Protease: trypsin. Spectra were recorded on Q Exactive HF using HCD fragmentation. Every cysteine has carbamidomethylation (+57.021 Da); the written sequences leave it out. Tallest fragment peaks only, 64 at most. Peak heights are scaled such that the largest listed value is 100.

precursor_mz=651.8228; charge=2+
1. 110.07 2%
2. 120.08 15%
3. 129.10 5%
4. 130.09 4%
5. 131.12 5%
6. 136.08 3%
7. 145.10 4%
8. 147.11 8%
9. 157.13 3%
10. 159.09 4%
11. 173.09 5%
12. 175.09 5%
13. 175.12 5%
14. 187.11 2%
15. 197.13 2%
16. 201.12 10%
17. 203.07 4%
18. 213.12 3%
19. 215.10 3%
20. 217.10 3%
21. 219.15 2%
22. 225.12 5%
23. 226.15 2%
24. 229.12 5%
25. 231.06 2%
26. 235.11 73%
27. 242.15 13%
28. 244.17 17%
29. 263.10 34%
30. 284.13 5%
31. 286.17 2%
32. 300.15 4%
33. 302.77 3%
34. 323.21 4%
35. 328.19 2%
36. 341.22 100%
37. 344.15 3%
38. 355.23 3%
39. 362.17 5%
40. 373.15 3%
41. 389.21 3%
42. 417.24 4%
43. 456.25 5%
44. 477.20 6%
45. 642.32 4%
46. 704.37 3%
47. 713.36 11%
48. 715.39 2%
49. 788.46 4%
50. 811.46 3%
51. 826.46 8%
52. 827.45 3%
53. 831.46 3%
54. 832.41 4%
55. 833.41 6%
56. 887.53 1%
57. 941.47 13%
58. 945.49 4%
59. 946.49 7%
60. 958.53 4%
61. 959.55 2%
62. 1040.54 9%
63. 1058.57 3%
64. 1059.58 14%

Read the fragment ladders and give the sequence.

Precursor m/z 651.8228, charge 2+, neutral mass 1301.631 Da.

y series (read from the C-terminus; start 19.018, water plus a proton):
y1 147.11: +128.09 = K
y2 244.17: +97.06 = P
y3 341.22: +97.05 = P
y4 456.25: +115.03 = D
y5 642.32: +186.07 = W
y6 713.36: +71.04 = A
y8 941.47: +228.11 = perhaps D + L/I, or E + V, or M + P (order unknown)
y9 1040.54: +99.07 = V
Last y -> MH+ (whole peptide): 262.10 = perhaps D + F, or M + M (order unknown)

Start at 1.007 (a proton) and follow the b series from the N-terminus:
b2 263.10: +262.09 = perhaps D + F, or M + M (order unknown)
b3 362.17: +99.07 = V
b4 477.20: +115.03 = D

Joining the ladders at b 477.20 and y 713.36: 113.09 = L/I

Combined: <262.09>VDLAWDPPK. These steps give only the mass of each gap. L is written for L/I.

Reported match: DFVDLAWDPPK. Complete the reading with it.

262.09: DF, 262.095 by calculation
The whole peptide comes to 1301.629 Da, against 1301.631 measured.

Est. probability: 99%
Annotated peaks:
mz,ion
120.08,imm F
129.10,y1-H2O
130.09,y1-NH3
147.11,y1
159.09,imm W
187.11,int(VD-CO)
201.12,int(DL-CO)
215.10,int(VD)
226.15,y2-H2O
229.12,int(DL)
235.11,a2
244.17,y2
263.10,b2
300.15,int(DLA)
323.21,y3-H2O
328.19,int(VDL)
341.22,y3
362.17,b3
373.15,int(AWD)
456.25,y4
477.20,b4
642.32,y5
713.36,y6
941.47,y8
1040.54,y9